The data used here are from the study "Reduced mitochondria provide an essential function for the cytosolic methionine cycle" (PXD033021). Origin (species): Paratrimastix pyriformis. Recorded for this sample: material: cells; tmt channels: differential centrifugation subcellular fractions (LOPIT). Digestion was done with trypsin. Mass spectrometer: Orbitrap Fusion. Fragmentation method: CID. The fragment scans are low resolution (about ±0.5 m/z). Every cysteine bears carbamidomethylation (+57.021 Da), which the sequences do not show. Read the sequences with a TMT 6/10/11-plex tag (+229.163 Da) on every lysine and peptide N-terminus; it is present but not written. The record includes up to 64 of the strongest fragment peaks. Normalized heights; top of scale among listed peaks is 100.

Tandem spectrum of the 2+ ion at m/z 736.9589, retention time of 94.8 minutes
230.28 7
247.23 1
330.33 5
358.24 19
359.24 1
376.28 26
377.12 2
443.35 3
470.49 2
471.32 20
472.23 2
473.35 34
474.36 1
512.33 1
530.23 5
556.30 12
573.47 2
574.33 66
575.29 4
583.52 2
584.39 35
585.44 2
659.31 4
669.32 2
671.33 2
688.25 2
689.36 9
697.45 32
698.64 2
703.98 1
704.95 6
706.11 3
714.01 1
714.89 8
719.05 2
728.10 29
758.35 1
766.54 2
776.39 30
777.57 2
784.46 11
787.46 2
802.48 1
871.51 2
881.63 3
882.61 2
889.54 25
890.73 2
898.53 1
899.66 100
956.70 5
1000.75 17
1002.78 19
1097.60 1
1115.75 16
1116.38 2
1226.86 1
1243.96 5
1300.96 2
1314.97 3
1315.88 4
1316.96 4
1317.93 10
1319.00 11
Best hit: QLLLSDTPK (99%)
Formula: C61[13C]8H119N13[15N]2O19; Precursor error: +1.1 ppm; Explained intensity: 83%; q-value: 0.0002; Order not fixed by the main ion series: none
Fragment ions:
230.28 7 ?
247.23 1 ?
330.33 5 a1
358.24 19 b1
359.24 1 ?
376.28 26 y1
377.12 2 y1 iso1
443.35 3 a2
470.49 2 ?
471.32 20 b2
472.23 2 b2 iso1
473.35 34 y2
474.36 1 y2 iso1
512.33 1 ?
530.23 5 ?
556.30 12 a3 or y3-H2O
573.47 2 ?
574.33 66 y3
575.29 4 y3 iso1
583.52 2 ?
584.39 35 b3
585.44 2 b3 iso1
659.31 4 ?
669.32 2 ?
671.33 2 ?
688.25 2 ?
689.36 9 y4
697.45 32 b4
698.64 2 b4 iso1
703.98 1 ?
704.95 6 ?
706.11 3 ?
714.01 1 ?
714.89 8 ?
719.05 2 ?
728.10 29 precursor-H2O 2+
758.35 1 ?
766.54 2 ?
776.39 30 y5
777.57 2 y5 iso1
784.46 11 b5
787.46 2 ?
802.48 1 ?
871.51 2 ?
881.63 3 b6-H2O
882.61 2 ?
889.54 25 y6
890.73 2 y6 iso1
898.53 1 ?
899.66 100 b6
956.70 5 ?
1000.75 17 b7
1002.78 19 y7
1097.60 1 ?
1115.75 16 y8
1116.38 2 ?
1226.86 1 ?
1243.96 5 ?
1300.96 2 ?
1314.97 3 ?
1315.88 4 ?
1316.96 4 ?
1317.93 10 ?
1319.00 11 ?